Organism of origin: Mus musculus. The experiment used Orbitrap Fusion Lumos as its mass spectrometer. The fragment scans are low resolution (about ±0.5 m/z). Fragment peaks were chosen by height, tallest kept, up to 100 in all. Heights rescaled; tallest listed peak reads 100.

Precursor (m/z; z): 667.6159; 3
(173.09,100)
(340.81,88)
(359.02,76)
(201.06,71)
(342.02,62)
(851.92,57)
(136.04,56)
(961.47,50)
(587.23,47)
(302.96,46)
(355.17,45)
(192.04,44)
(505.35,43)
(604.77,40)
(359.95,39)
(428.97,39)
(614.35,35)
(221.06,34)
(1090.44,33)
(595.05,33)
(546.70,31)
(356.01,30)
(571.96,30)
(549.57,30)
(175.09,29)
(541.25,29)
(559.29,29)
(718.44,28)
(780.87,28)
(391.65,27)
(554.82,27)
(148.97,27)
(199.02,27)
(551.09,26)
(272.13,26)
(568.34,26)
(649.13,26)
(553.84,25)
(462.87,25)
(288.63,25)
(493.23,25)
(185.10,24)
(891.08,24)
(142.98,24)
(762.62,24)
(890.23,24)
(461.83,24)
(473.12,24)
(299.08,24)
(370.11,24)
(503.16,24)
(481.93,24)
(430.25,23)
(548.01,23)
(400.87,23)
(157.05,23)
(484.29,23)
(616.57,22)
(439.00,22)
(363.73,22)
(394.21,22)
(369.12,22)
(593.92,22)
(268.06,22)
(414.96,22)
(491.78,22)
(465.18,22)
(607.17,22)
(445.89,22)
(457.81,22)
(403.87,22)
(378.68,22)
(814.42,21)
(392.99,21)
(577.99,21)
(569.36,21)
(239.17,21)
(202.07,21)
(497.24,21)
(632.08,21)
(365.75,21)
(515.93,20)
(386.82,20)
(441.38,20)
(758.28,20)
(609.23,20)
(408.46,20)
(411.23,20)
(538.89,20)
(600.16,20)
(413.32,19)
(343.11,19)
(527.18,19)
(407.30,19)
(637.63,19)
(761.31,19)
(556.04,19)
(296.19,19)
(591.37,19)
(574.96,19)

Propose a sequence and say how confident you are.
SLAVS[+79.9663]DEEEAEEEAEKR (0.99)

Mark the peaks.
173.09 [a2] | 201.06 [b2] | 851.92 [y15-H3PO4²⁺] | 961.47 [y8] | 302.96 [y2] | 1090.44 [y9] | 175.09 [y1] | 272.13 [b3] | 503.16 [y4] | 157.05 [y1-H2O] | 407.30 [b8-H3PO4²⁺ or y10³⁺] | 761.31 [y6]

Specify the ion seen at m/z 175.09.
That peak, m/z 175.09, is y1: the last residue (R), charge 1+.

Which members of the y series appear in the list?
y1, y2, y4, y6, y8 and y9.

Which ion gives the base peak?
Ion a2 is the peak at m/z 173.09: the first 2 residues (SL), charge 1+, minus CO.

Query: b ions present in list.
b2 and b3.